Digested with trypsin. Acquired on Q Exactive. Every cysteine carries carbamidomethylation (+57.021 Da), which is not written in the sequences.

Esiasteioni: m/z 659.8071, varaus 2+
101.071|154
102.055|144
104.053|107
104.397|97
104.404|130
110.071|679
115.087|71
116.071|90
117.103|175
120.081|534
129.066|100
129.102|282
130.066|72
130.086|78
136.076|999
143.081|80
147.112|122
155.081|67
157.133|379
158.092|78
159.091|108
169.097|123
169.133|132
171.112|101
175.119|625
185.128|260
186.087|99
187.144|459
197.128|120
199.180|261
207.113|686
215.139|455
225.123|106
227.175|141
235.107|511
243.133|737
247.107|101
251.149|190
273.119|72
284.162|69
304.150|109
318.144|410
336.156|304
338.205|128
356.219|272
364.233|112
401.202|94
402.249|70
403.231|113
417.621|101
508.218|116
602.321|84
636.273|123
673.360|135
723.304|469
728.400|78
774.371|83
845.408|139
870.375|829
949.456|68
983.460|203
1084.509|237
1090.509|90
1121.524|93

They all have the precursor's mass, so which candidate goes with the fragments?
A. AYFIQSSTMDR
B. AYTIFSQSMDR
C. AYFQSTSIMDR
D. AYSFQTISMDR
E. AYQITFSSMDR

B, which is AYTIFSQSMDR. In terms of matched b and y ions, the counts are 3 for A, 9 for B, 3 for C, 4 for D and 4 for E.

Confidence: almost certain, 99%
Interpreted peaks:
101.071: Q immonium
104.053: M immonium
120.081: F immonium
136.076: Y immonium
158.092: y1-NH3
175.119: y1
187.144: internal TI-CO
197.128: internal TI-H2O
207.113: a2
215.139: internal TI
235.107: b2
273.119: y2-NH3
318.144: b3-H2O
336.156: b3
508.218: y4
636.273: y5
723.304: y6
870.375: y7
983.460: y8
1084.509: y9